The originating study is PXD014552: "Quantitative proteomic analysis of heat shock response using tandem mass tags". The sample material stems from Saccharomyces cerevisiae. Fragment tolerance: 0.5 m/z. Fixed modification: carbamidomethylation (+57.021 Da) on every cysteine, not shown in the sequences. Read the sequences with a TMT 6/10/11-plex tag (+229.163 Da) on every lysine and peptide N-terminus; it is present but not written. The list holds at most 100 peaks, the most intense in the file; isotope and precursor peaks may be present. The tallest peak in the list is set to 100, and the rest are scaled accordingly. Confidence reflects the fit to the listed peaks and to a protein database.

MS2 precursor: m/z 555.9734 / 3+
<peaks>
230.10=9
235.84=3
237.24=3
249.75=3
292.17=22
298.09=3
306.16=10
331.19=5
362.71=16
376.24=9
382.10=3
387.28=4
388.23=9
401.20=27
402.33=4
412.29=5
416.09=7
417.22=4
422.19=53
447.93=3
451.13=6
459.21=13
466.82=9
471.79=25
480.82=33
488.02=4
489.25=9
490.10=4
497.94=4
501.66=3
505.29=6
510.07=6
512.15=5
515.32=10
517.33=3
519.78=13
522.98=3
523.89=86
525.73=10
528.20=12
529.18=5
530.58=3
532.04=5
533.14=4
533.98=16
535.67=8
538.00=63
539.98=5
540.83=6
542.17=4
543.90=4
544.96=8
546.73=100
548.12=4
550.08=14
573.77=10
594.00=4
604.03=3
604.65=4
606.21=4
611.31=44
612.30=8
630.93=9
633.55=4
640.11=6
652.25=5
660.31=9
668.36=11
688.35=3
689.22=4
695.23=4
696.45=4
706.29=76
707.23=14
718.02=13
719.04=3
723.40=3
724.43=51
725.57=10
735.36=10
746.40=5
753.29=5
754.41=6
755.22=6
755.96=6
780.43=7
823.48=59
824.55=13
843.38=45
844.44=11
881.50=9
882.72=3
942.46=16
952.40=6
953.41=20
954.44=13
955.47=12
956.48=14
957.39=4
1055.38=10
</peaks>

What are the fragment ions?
{"230.10": "y5^2+", "331.19": "y3", "388.23": "y4", "401.20": "b2", "402.33": "b2 isotope", "422.19": "y8^2+", "459.21": "y5", "471.79": "y9^2+ or b7-H2O^2+", "480.82": "b7^2+", "528.20": "y10^2+ or y6-H2O", "550.08": "precursor-H2O^3+", "611.31": "b4", "612.30": "b4 isotope", "630.93": "b10-H2O^2+", "668.36": "b11^2+", "706.29": "y7", "707.23": "y7 isotope", "718.02": "b12^2+", "724.43": "b5", "725.57": "b5 isotope", "746.40": "b13^2+", "823.48": "b6", "824.55": "b6 isotope", "843.38": "y8", "844.44": "y8 isotope", "942.46": "y9", "1055.38": "y10"}

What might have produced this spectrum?
1. GNPIIVHCSAGVGR (99%)

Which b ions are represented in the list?
b2, b4, b5, b6, b7, b11, b12 and b13.